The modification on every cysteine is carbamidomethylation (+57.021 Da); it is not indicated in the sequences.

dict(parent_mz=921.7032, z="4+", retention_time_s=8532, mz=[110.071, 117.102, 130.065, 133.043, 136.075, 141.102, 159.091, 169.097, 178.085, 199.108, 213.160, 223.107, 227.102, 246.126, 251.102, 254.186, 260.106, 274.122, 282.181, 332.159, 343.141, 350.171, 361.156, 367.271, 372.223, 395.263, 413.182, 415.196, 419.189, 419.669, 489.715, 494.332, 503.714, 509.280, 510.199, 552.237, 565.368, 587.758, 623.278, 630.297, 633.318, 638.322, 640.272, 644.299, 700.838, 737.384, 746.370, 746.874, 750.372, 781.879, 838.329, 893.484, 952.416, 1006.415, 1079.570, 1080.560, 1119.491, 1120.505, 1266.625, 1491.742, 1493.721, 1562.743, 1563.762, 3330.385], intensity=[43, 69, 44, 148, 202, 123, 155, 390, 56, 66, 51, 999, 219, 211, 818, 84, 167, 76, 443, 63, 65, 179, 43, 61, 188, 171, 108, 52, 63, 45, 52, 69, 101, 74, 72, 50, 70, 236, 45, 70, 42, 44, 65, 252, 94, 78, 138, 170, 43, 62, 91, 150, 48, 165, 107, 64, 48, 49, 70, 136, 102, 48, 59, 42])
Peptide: SYVCLPESASHDNPAPAILVAPEWWGVVEHPQK - 90%
Mods: only the fixed ones; Chemical formula: C168H247N43O49S; Theoretical neutral mass: 3682.7879 Da; Matched intensity: 72%; Bond coverage: 13 of 32; Precursor neutral mass: 3682.784 Da; Order not shown by the fragments: S1-Y2, P6-V20, P22-E23, G26-V27, P31-K33
Assigned peaks:
372.223	y3
509.280	y4
638.322	y5
737.384	y6
893.484	y8
1079.570	y9
633.318	y10++
1491.742	y12
746.370	y12++
781.879	y13++
251.102	b2
350.171	b3
510.199	b4
623.278	b5
332.159	b3-H2O
223.107	a2
141.102	int PA-CO
169.097	int PA
199.108	int PE-CO
213.160	int LV
227.102	int PE
246.126	int CL-CO
260.106	int VC
274.122	int CL
282.181	int PAI
395.263	int PAIL
413.182	int PEW
494.332	int PAILV
565.368	int PAILVA
110.071	imm(H)
133.043	imm(C(cam))
136.075	imm(Y)
159.091	imm(W)
746.874	y12++ iso1

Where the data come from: Proteolysis: trypsin. The spectra come from Q Exactive, and fragmentation was by HCD.